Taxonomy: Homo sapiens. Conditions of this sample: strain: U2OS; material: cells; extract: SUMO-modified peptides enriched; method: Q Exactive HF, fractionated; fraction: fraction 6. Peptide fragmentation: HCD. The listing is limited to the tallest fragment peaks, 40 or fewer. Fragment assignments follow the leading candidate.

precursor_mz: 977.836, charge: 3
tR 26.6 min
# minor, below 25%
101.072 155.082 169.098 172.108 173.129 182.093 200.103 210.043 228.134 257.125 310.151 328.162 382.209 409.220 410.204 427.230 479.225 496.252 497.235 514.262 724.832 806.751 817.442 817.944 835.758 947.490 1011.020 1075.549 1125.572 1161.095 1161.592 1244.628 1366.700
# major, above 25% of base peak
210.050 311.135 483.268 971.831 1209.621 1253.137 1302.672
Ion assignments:
483.268	y9^2+
817.442	y15^2+
1011.020	y18^2+
1125.572	y20^2+
1161.095	y21^2+
1209.621	y22^2+
1253.137	y23^2+
1302.672	y24^2+
1366.700	y25^2+
200.103	b2
328.162	b3
427.230	b4
514.262	b5
1244.628	y23-NH3^2+
182.093	b2-H2O
310.151	b3-H2O
311.135	b3-NH3
409.220	b4-H2O
410.204	b4-NH3
496.252	b5-H2O
497.235	b5-NH3
101.072	a1
172.108	a2
971.831	prec-H2O^3+
169.098	PA internal
228.134	QV internal
257.125	QQ internal
817.944	y15^2+ isotope
1161.592	y21^2+ isotope
ID: QAQVSPATQQMQPTQTIQPPQPTGGRR (0.90)
PTMs: none; Molecular formula: C122H203N41O41S; Monoisotopic mass: 2930.4781 Da; Explained intensity: 78%; From protein: Cyclic AMP-responsive element-binding protein 5 (CREB5, Q02930); Precursor neutral mass: 2930.486 Da; Order not shown by the fragments: Q1-A2, T8-Q9, Q10-Q12, P13-Q18, P19-R27